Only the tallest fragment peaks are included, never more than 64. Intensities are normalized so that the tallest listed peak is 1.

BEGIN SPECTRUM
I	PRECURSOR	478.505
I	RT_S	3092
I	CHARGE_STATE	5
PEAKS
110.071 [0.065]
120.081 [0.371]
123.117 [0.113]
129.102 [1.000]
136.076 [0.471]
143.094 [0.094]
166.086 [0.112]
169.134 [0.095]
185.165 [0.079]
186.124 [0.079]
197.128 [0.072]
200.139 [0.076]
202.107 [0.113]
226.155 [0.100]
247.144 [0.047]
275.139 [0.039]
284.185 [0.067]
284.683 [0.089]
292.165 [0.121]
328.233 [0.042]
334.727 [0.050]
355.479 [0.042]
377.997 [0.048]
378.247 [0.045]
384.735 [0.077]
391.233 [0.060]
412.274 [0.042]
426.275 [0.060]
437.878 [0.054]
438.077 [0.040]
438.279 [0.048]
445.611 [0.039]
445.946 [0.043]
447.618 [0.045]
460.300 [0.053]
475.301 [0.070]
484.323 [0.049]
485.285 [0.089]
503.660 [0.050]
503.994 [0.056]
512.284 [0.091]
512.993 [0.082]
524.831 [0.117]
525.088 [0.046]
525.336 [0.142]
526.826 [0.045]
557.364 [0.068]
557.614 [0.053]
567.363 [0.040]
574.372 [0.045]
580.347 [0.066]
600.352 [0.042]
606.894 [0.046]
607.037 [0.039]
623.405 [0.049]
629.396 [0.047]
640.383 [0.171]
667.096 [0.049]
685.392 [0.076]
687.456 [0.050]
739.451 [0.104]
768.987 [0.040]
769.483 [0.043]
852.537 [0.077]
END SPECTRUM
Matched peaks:
- y1, 166.09
- y4, 512.28
- y5, 640.38
- y6, 739.45
- y7, 852.54
- y9^2, 524.83
- y15^3, 567.36
- b2, 292.17
- b3, 391.23
- b11^2, 606.89
- b12^3, 447.62
- b14^2, 768.99
- b14^3, 512.99
- y10-NH3^2, 580.35
- b2-NH3, 275.14
- int(KAK), 328.23
- int(KAKF), 475.30
- F immonium, 120.08
- Y immonium, 136.08
- y9^2 isotope, 525.34
- b14^2 isotope, 769.48
Sequence: YKVLGKGKLPKQPVIVKAKFF - secure, 99%
PTMs: none; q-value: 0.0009; Source protein: Large ribosomal subunit protein uL15 (RPL27A, P46776); Residues: 109-129; Precursor neutral mass: 2387.489 Da

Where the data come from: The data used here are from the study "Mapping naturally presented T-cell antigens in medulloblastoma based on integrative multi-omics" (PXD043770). Organism of origin: Homo sapiens. Experimental condition: material: brain tumor tissue; clinical group: medulloblastoma; extract: HLA class II immunoprecipitation (Tü39 and L243). Digestion: none; peptides measured without protease treatment. Precursors were fragmented using HCD; instrument: Orbitrap Fusion Lumos.